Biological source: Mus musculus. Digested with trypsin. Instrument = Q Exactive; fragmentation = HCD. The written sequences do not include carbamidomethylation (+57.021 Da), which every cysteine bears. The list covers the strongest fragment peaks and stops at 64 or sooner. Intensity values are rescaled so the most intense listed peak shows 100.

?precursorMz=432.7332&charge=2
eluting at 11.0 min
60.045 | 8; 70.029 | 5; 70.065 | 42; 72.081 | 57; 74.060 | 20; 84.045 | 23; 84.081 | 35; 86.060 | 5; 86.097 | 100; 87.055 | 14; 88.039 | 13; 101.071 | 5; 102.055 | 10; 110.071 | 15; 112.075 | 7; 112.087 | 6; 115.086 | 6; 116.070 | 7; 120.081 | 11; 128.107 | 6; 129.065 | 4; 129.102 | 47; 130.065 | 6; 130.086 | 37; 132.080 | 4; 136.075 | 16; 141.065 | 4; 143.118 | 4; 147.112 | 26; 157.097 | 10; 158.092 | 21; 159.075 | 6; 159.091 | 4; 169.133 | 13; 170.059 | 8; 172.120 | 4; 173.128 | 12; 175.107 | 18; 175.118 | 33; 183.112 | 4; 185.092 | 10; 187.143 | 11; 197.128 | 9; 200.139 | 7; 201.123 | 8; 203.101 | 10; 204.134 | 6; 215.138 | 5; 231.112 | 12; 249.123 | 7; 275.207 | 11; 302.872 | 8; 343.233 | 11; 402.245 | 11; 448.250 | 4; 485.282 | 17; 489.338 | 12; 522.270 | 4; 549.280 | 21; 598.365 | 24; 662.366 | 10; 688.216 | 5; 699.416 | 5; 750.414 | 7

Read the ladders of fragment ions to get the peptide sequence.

The precursor's neutral mass is 863.452 Da, given m/z 432.7332 and charge 2+.

y ions: C-terminus first, starting mass water plus a proton (19.018):
y1 175.118: +156.100 = R
y3 402.245: +227.127 = a gap (could be A + R, or L/I + N, or Q + V, in either order)
y4 549.280: +147.035 = M(+15.99)
y5 662.366: +113.086 = L/I
Beyond the last y ion, up to the whole peptide (MH+): 202.09 = a gap (could be A + M, or T + T, in either order)

So far the sequence reads <gap 202.09>LM[Oxidation]<gap 227.127>R, with masses in place of the unread parts. L is written for L/I.

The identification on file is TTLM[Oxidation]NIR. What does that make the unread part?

TT weighs 202.095, for the gap of 202.09.
NI weighs 227.127, for the gap of 227.127.
Whole peptide: calculated 863.453 Da, measured 863.452.

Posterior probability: 0.95
Explained peaks: imm L/I = 86.097, y1 = 175.118, y5-CH4SO = 598.365, y1-NH3 = 158.092, y4 = 549.280, a1 = 74.060, a2 = 175.107, y4-CH4SO = 485.282, imm N = 87.055, y3 = 402.245, b2 = 203.101, b2-H2O = 185.092, y5 = 662.366, imm R-NH3 = 112.087, y6-CH4SO = 699.416